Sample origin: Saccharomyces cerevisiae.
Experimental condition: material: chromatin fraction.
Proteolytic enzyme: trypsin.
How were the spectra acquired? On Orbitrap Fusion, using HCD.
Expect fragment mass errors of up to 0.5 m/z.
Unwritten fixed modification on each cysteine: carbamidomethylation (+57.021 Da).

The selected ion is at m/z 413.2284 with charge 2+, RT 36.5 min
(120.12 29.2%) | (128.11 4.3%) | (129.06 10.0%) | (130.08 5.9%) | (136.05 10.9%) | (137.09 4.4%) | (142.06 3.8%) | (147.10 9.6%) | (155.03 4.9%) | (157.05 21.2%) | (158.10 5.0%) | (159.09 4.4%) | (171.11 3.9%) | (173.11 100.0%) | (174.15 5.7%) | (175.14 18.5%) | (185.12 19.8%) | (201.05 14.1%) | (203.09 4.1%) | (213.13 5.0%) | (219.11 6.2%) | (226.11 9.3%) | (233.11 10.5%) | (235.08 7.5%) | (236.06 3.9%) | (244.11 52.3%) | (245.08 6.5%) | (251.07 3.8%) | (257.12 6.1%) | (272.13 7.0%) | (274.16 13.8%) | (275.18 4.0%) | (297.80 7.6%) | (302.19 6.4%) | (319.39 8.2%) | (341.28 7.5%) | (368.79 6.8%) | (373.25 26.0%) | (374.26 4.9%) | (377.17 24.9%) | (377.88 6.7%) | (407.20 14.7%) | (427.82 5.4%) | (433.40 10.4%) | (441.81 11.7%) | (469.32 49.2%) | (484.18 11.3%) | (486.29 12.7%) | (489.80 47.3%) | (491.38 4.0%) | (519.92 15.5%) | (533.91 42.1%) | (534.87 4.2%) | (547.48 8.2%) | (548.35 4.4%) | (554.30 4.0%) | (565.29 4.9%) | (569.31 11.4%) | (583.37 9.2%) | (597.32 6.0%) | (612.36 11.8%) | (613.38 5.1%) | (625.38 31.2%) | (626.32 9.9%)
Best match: SIAFYPK (0.98)
Mods: none
Precursor error: -1.2 ppm
Share of listed intensity explained: 35%
Cleavages seen: 4 of 6
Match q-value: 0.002
Protein match: U3 small nucleolar RNA-associated protein 10 (UTP10, P42945)
Protein positions: 1366-1372
Precursor neutral mass: 824.442 Da
Peak annotations: a(2) = 173.11, y(2) or a(3) = 244.11, y(5) = 625.38, imm. F = 120.12, y(3) = 407.20, b(2) = 201.05, imm. Y = 136.05, y(1)-18 = 129.06, y(5) iso1 = 626.32, y(1) = 147.10, y(2)-18 = 226.11, b(3) = 272.13